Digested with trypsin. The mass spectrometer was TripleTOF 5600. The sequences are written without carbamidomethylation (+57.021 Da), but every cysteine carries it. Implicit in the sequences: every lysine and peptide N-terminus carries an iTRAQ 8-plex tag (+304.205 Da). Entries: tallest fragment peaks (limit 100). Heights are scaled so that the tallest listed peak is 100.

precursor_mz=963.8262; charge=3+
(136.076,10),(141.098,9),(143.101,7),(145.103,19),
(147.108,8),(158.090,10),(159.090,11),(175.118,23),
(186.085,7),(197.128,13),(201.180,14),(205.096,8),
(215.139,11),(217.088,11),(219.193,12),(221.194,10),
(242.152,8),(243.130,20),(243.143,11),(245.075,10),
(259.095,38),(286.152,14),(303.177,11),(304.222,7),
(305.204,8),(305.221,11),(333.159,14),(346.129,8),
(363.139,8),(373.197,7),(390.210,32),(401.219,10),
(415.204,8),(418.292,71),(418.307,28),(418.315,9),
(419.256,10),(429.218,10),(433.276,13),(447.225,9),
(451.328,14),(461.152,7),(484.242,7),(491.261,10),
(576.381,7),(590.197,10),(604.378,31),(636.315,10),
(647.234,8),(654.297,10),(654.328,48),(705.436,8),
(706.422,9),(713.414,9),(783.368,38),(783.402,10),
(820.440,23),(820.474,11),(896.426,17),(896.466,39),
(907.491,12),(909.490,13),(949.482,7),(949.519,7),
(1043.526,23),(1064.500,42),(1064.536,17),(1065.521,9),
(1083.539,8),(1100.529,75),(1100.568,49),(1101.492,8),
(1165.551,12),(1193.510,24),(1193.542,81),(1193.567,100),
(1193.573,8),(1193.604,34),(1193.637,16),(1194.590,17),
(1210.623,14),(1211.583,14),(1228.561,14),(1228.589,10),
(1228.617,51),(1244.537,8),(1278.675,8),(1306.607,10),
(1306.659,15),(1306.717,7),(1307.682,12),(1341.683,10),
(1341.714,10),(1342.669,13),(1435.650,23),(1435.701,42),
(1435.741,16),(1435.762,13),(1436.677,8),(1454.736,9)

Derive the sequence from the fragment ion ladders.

The neutral mass calculated from the precursor m/z 963.8262 and charge 3+ is 2888.457 Da.

y ions read from the C-terminal end; the starting point is water plus a proton (19.018):
y1 175.118: +156.100 = R
y2 303.177: +128.059 = Q
y3 390.210: +87.033 = S
y4 491.261: +101.051 = T
y5 654.328: +163.067 = Y
y6 783.368: +129.040 = E
y8 1043.526: +260.158 = perhaps F + L/I (order unknown)
y9 1100.529: +57.003 = G
y10 1228.589: +128.060 = Q
y11 1341.683: +113.094 = L/I
MH+ - last y ion: 1547.78 = a gap that this step does not resolve

b series from the N-terminal end, starting value H+ (1.007):
b1 418.292: +417.285 = L/I with the terminal +304.21
b2 604.378: +186.086 = W
b3 705.436: +101.058 = T
b? 1064.536: +359.100 = a gap that this step does not resolve
b? 1193.567: +129.031 = E
b? 1306.659: +113.092 = L/I
b? 1435.701: +129.042 = E

Given the precursor mass, the b ion at 1435.701 and the y ion at 1341.683 break bonds that are 113.09 apart: L/I

Sequence with mass gaps: LWT[359.100 Da]ELELLQG[260.158 Da]EYTSQR. Read L as L or I.

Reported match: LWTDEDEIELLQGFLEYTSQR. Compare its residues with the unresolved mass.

Gap 359.100 -> DED (359.096)
Gap 260.158 -> FL (260.152)
The peptide's calculated mass is 2888.439 Da.

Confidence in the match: high
Fragment annotation: 136.08 is imm. Y | 158.09 is y1-NH3 | 159.09 is imm. W | 175.12 is y1 | 286.15 is y2-NH3 | 303.18 is y2 | 333.16 is int. QGF | 390.21 is y3 | 418.29 is b1 | 447.23 is int. GFLE | 461.15 is int. TDED | 491.26 is y4 | 576.38 is a2 | 604.38 is b2 | 636.32 is y5-H2O | 654.33 is y5 | 705.44 is b3 | 783.37 is y6 | 783.40 is y13-H2O^2 | 820.44 is b4 | 949.48 is b5 | 1043.53 is y8 | 1064.54 is b6 | 1100.53 is y9 | 1193.57 is b7 | 1211.58 is y10-NH3 | 1228.59 is y10 | 1306.66 is b8 | 1341.68 is y11 | 1435.70 is b9 | 1454.74 is y12